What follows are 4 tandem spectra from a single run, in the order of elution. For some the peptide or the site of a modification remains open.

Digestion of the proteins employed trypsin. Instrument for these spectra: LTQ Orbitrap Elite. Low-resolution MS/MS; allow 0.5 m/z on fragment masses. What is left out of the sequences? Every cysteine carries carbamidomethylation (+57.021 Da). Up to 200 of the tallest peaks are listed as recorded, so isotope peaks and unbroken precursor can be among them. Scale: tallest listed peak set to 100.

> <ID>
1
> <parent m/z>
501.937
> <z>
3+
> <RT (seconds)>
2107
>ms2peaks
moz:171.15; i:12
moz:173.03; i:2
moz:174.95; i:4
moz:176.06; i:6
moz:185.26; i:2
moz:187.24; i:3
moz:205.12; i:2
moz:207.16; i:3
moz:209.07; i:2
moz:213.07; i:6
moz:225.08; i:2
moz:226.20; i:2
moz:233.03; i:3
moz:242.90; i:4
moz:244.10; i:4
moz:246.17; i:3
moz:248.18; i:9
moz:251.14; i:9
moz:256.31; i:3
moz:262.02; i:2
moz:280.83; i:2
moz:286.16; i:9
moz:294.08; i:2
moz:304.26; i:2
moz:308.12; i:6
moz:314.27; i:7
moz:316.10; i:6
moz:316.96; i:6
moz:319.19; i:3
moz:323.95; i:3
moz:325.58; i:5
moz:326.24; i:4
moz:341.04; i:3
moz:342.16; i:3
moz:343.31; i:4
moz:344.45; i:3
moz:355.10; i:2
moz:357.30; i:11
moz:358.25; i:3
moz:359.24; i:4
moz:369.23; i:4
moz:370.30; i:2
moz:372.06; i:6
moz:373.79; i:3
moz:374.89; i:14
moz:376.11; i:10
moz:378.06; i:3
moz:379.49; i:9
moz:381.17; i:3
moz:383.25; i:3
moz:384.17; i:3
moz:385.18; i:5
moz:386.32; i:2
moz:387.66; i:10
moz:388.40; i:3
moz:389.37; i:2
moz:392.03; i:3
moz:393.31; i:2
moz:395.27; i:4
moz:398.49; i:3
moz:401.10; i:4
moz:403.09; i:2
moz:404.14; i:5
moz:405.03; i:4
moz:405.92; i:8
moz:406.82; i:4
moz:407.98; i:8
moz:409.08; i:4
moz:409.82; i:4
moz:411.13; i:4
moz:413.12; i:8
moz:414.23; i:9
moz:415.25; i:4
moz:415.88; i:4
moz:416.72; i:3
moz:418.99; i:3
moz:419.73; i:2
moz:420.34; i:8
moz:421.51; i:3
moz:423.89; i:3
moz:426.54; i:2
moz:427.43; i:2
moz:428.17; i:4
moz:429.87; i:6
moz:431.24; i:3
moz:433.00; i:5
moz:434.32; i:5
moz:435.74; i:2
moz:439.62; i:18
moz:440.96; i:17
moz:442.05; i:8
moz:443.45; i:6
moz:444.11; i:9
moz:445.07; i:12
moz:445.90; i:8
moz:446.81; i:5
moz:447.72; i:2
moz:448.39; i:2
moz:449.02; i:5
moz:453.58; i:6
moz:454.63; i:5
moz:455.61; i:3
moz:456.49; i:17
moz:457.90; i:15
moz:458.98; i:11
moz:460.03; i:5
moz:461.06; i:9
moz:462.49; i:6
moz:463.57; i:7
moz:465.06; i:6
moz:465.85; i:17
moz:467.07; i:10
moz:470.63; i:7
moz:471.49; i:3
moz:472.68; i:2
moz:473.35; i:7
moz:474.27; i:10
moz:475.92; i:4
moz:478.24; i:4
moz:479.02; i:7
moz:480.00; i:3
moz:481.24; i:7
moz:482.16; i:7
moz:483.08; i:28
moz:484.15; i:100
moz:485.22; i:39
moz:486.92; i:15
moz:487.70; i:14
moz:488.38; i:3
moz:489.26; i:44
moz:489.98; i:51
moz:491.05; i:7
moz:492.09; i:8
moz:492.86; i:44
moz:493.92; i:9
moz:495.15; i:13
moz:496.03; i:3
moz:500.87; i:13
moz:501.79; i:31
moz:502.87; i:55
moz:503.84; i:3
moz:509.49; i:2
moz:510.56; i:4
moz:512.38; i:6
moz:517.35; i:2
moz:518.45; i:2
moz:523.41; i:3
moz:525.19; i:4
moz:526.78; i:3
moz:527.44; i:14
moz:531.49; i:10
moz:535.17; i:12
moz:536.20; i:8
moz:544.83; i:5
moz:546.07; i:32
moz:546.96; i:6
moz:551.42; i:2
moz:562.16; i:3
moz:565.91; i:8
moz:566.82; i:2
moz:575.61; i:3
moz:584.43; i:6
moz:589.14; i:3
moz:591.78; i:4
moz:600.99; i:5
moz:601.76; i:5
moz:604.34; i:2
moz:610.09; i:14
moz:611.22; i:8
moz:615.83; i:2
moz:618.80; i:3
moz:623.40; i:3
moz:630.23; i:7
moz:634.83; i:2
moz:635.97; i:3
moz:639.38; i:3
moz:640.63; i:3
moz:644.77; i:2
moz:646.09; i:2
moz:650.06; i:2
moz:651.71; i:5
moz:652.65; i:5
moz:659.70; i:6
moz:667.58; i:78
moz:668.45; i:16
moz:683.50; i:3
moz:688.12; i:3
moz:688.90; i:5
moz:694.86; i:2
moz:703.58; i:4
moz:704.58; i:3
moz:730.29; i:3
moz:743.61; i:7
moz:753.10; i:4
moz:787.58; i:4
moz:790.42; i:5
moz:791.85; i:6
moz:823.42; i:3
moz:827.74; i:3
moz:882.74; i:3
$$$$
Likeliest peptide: GLDQLPDDHPLKR
Conf.: likely
Peak assignments: 440.96: y7 2+; 489.26: y8 2+; 546.07: y9 2+; 610.09: y10 2+; 667.58: y11 2+; 483.08: y12 3+; 171.15: b2; 286.16: b3; 414.23: b4; 527.44: b5; 444.11: b12 3+

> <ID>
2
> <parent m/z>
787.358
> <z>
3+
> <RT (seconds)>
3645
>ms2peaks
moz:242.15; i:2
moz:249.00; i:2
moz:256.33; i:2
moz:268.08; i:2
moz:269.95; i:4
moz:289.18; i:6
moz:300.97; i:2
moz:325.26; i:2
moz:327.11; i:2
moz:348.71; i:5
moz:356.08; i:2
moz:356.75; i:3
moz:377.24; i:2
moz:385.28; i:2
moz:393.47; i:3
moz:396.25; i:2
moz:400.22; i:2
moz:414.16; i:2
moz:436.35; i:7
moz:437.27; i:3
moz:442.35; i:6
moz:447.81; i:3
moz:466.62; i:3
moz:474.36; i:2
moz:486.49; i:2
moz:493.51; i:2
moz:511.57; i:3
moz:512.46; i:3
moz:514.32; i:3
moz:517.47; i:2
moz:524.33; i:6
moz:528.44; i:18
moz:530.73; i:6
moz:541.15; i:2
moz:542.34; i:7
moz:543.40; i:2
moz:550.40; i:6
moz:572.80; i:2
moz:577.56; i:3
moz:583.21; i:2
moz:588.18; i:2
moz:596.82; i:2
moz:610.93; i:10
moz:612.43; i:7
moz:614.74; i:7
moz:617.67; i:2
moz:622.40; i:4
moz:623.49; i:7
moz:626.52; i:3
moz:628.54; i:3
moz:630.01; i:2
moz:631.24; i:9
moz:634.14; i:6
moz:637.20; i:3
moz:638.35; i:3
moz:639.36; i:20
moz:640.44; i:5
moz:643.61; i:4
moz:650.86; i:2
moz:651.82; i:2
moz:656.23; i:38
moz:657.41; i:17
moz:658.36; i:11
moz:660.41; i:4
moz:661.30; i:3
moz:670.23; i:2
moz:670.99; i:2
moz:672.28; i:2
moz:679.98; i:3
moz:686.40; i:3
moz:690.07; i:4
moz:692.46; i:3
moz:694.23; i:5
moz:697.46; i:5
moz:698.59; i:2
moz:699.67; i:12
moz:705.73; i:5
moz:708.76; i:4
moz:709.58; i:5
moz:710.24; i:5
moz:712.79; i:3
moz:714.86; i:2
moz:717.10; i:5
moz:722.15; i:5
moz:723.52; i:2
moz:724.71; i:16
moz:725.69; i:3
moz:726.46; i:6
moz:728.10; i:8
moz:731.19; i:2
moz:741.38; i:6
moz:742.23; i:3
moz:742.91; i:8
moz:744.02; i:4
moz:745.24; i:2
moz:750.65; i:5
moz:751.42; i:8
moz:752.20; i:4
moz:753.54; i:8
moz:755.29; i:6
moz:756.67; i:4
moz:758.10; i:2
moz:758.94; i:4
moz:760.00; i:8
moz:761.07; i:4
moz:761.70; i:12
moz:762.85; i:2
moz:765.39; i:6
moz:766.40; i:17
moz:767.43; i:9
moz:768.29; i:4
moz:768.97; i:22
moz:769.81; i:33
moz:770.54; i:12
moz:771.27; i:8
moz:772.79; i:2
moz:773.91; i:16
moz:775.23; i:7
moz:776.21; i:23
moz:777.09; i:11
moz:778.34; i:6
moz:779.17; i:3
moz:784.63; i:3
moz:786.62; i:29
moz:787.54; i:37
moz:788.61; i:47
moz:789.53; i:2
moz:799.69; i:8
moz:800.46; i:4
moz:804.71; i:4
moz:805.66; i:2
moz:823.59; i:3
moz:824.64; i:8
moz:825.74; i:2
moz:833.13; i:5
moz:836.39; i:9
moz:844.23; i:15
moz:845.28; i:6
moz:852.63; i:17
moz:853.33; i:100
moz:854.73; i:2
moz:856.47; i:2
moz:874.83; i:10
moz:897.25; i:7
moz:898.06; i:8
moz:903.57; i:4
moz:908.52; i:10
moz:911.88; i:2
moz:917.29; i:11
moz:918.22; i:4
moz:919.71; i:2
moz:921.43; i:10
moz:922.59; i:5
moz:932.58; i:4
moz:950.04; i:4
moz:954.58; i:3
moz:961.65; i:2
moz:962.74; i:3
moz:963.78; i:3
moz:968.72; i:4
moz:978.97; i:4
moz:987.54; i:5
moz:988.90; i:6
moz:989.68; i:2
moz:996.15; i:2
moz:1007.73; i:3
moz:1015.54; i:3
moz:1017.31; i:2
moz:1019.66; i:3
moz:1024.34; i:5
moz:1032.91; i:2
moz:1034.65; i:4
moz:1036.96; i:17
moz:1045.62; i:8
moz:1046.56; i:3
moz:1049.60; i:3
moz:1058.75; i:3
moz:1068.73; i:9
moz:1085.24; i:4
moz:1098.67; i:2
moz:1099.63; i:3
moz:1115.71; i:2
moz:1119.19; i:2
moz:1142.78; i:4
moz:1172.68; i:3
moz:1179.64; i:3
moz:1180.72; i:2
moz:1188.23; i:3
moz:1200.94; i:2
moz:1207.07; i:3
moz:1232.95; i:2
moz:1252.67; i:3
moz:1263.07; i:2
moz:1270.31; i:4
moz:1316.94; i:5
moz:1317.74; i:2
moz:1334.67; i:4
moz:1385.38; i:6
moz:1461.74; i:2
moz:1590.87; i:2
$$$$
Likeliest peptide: VQSNVQPASDDSSNFSFNFGGR
Conf.: very likely
Peak assignments: 289.18: y3; 436.35: y4; 550.40: y5; 697.46: y6; 1045.62: y9; 1334.67: y12; 768.97: y14 2+; 853.33: y16 2+; 917.29: y17 2+; 528.44: b5; 656.23: b6; 753.54: b7; 824.64: b8; 766.40: y7-H2O; 760.00: y14-H2O 2+; 639.36: b6-NH3; 640.44: b6-NH3 isotope; 657.41: b6 isotope; 698.59: y6 isotope; 767.43: y7-H2O isotope; 825.74: b8 isotope; 1046.56: y9 isotope

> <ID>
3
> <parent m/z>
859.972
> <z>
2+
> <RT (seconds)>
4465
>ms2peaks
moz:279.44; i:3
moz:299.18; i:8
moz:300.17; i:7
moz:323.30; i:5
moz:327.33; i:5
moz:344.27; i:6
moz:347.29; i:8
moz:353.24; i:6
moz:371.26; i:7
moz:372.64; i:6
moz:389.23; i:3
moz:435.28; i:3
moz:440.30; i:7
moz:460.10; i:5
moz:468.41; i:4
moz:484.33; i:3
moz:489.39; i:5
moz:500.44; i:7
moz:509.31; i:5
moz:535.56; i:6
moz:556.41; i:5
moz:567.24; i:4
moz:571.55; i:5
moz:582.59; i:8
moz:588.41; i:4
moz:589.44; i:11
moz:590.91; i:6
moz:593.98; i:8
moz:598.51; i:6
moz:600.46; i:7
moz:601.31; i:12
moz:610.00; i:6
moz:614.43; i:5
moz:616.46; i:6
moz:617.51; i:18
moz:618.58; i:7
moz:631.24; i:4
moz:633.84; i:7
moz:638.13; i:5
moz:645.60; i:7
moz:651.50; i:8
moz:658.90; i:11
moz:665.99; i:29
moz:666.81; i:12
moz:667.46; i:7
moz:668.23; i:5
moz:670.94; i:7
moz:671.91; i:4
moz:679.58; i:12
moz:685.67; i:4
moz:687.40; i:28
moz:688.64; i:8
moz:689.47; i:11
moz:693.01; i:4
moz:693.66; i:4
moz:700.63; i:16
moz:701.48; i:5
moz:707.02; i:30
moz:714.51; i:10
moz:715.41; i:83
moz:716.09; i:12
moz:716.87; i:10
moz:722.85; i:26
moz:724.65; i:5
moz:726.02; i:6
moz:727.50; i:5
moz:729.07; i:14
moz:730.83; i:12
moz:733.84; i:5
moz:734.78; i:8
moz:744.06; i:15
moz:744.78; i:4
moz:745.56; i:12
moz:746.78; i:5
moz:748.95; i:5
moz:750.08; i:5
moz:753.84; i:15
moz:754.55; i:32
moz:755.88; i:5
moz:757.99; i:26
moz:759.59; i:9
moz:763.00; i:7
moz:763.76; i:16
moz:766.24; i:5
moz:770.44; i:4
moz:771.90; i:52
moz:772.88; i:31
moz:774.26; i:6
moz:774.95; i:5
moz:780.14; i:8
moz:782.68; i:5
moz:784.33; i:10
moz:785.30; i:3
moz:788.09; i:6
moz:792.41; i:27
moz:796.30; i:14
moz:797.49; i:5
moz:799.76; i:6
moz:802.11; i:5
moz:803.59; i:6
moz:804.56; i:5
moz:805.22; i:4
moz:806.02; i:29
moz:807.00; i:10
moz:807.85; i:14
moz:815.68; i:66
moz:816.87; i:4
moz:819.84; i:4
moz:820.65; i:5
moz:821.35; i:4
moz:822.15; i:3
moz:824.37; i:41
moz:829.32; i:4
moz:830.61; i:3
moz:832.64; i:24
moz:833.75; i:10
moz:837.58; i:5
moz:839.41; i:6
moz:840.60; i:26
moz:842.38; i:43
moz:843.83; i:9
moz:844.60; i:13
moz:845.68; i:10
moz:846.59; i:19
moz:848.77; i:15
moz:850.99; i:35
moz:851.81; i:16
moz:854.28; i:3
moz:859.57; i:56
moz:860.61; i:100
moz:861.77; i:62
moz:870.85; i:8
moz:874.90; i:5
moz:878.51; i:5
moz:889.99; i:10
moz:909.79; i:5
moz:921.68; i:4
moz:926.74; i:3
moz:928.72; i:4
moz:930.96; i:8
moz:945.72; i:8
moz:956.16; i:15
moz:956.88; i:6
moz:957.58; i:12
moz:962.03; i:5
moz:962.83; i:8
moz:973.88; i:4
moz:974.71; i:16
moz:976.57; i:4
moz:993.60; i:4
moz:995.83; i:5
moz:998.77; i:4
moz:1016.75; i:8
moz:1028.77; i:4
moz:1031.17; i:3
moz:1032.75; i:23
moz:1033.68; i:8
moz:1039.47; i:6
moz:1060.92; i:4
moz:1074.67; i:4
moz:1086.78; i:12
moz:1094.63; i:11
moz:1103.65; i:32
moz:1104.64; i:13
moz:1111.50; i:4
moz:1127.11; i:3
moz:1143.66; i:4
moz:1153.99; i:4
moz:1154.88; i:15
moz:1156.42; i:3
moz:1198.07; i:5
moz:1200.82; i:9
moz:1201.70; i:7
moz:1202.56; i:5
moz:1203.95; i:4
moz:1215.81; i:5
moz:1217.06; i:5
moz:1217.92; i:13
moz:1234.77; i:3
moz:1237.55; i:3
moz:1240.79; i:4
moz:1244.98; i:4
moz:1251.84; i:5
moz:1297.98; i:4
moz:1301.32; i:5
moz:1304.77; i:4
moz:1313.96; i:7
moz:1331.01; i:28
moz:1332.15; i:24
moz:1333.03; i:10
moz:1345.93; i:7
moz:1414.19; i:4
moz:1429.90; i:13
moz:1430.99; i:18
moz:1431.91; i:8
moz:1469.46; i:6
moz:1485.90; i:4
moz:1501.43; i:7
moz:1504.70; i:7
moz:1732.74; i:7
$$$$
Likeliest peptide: AFGVELKESAANIVLSA
Conf.: near certain
Peak assignments: 389.23: y4; 616.46: y6; 687.40: y7; 974.71: y10; 1215.81: y12; 722.85: y14 2+; 824.37: y16 2+; 617.51: b6; 745.56: b7; 1032.75: b10; 1103.65: b11; 1331.01: b13; 665.99: b13 2+; 1429.90: b14; 715.41: b14 2+; 771.90: b15 2+; 371.26: y4-H2O; 598.51: y6-H2O; 957.58: y10-NH3; 727.50: b7-H2O; 347.29: a4; 589.44: a6; 815.68: b16 2+ or y16-H2O 2+; 850.99: parent-H2O 2+; 618.58: b6 isotope; 1033.68: b10 isotope; 1104.64: b11 isotope; 1332.15: b13 isotope

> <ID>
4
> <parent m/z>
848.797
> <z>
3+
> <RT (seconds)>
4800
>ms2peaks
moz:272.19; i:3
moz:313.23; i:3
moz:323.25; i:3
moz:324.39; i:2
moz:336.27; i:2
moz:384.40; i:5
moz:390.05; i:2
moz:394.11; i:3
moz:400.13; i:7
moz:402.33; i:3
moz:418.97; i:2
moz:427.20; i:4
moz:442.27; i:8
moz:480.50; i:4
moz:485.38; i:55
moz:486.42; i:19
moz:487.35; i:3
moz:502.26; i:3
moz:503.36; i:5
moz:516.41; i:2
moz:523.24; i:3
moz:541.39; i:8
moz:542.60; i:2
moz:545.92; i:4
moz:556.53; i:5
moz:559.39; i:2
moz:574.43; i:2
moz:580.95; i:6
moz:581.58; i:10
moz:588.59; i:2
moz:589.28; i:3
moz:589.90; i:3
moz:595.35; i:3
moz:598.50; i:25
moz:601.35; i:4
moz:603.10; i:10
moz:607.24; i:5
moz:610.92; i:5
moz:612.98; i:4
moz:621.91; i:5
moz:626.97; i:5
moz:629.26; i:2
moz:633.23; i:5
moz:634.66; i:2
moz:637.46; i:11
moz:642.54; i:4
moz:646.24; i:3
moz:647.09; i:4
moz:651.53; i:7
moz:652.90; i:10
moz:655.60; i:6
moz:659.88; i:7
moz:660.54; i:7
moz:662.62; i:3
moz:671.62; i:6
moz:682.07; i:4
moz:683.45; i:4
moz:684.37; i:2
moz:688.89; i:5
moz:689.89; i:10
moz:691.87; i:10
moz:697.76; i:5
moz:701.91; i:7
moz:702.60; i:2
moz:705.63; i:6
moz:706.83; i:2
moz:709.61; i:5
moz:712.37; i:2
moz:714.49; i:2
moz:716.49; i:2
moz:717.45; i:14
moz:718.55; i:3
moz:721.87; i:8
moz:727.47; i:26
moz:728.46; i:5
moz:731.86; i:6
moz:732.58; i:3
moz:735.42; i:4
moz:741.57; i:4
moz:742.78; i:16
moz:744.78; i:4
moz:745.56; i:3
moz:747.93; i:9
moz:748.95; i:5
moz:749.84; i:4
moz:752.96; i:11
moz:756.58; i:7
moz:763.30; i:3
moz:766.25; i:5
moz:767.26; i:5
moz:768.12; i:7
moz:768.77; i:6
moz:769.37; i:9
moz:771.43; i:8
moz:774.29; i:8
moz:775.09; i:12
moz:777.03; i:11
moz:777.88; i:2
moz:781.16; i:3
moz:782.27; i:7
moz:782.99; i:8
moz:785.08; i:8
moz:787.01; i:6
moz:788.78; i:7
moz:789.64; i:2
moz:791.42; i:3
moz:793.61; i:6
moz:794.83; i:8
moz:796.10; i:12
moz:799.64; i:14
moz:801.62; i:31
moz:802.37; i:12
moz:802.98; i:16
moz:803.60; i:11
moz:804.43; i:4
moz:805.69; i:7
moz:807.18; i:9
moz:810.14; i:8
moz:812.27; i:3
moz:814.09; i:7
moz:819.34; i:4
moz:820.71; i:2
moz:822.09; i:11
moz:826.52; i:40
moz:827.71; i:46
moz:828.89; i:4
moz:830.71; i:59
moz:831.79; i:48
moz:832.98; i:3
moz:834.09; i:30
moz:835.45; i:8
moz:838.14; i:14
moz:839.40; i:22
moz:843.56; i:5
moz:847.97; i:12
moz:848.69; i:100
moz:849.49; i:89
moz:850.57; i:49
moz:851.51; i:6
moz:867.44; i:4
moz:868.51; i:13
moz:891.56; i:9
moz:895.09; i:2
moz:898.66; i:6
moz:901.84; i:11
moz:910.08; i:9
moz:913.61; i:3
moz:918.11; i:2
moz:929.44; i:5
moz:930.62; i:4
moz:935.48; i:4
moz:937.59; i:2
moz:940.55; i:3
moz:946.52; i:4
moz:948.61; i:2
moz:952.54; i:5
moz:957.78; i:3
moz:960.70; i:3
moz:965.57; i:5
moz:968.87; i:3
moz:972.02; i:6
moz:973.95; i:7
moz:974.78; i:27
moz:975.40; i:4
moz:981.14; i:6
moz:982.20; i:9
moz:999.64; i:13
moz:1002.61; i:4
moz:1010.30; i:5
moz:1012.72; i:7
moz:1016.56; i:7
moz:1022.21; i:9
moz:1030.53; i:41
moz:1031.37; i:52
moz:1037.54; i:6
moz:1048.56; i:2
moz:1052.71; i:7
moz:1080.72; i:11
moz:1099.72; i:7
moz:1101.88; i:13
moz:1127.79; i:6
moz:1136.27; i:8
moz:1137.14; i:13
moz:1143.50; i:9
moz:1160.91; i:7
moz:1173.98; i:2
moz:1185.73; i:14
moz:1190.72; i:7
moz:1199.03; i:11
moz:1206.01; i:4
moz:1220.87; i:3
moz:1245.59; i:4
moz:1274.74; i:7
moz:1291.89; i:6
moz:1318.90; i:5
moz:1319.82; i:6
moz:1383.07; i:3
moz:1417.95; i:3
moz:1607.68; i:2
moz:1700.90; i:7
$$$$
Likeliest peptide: VAAEFPDTKFVIVDSVVELPNVR
Conf.: very likely
Peak assignments: 485.38: y4; 598.50: y5; 727.47: y6; 826.52: y7; 1012.72: y9; 793.61: y14 2+; 659.88: b12 2+; 1417.95: b13; 709.61: b13 2+; 767.26: b14 2+; 1030.53: b19 2+; 1136.27: b21 2+; 1185.73: b22 2+; 712.37: b7-H2O; 801.62: b15-H2O 2+; 486.42: y4 isotope; 728.46: y6 isotope